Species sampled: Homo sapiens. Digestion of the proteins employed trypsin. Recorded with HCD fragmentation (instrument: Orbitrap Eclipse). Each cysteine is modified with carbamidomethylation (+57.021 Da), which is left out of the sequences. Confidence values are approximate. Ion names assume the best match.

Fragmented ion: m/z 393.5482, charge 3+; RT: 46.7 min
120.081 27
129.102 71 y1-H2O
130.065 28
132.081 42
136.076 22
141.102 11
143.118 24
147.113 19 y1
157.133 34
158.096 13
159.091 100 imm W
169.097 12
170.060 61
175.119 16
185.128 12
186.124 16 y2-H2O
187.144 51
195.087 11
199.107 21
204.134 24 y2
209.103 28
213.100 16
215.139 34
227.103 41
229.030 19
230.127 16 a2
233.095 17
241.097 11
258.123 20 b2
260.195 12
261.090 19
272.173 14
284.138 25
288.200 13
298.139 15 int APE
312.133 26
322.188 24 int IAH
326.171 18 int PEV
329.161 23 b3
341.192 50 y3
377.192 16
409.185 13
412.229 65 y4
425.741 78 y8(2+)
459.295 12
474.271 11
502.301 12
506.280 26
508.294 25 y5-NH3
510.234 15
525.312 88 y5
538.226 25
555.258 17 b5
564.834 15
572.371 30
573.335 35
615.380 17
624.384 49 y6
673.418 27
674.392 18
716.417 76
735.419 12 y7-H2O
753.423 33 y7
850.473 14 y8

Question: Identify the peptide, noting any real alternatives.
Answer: WAAPEVIAHGK (confidence 99%)

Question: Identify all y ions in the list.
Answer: y1, y2, y3, y4, y5, y6, y7 and y8.

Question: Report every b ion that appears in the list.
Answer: b2, b3 and b5.